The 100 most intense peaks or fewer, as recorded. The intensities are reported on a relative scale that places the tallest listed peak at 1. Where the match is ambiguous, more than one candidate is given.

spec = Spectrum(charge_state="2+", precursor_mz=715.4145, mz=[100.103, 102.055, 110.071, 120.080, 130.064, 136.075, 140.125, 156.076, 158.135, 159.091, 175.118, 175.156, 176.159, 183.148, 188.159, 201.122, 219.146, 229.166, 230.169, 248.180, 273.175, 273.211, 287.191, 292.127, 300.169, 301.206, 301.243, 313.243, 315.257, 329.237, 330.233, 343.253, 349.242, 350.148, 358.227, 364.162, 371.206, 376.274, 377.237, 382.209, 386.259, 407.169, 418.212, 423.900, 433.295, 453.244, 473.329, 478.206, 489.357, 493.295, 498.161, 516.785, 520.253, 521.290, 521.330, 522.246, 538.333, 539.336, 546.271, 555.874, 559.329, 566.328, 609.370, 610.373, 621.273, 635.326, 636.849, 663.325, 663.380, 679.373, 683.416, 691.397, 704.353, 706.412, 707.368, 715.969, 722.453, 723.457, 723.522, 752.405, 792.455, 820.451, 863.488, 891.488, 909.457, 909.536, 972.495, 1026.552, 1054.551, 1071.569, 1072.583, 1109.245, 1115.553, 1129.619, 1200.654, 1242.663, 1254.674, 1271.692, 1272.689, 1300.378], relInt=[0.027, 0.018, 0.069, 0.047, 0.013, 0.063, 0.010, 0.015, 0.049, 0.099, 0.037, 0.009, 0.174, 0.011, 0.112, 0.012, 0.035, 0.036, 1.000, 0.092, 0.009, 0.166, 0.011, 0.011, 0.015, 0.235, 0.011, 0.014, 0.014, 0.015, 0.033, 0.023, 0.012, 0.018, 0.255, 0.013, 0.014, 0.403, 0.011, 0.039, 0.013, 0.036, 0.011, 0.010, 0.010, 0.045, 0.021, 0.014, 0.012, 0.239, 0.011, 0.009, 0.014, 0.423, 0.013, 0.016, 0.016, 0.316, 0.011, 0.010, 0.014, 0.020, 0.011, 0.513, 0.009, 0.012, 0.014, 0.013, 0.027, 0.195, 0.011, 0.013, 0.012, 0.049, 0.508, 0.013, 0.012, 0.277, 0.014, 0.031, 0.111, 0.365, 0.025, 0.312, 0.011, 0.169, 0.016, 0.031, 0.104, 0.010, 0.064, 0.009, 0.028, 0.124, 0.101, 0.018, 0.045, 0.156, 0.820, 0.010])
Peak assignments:
| m/z | ion |
|---|---|
| 376.274 | y1 |
| 539.336 | y2 |
| 610.373 | y3 |
| 723.457 | y4 |
| 909.536 | y5 |
| 1129.619 | y7 |
| 301.206 | b1 |
| 358.227 | b2 |
| 521.290 | b3 |
| 707.368 | b4 |
| 820.451 | b5 |
| 891.488 | b6 |
| 1054.551 | b7 |
| 273.211 | a1 |
| 330.233 | a2 |
| 493.295 | a3 |
| 679.373 | a4 |
| 792.455 | a5 |
| 863.488 | a6 |
| 1026.552 | a7 |
| 706.412 | prec-H2O++ |
| 300.169 | WI internal |
| 350.148 | YW internal |
| 371.206 | WIA internal |
| 407.169 | GYW internal |
| 520.253 | GYWI internal |
| 136.075 | immonium Y |
| 159.091 | immonium W |
| 230.169 | tag ion |
Best hit: (tmt)-AGYWIAYK(tmt)
P(correct): 99%
Close rivals: none
Modified residues: a TMT 6/10/11-plex tag on the N-terminus and a TMT 6/10/11-plex tag on K8
Elemental formula: C65[13C]8H106N12[15N]2O15
Calculated mass: 1428.8171 Da
Mass error: -1.9 ppm
Share of listed intensity explained: 69%
Backbone bonds with an ion: 7 of 7
Source protein: Uncharacterized protein (NEMVEDRAFT_v1g206996, A7S577)
Location: 39-46
Neutral mass: 1428.814 Da
Residues the ladder does not order: none

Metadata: The sample under study is from Nematostella vectensis. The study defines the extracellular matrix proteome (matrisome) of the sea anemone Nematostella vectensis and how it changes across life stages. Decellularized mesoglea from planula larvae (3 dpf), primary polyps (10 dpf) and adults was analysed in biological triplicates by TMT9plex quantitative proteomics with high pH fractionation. Digestion: trypsin. MS instrument: Q Exactive.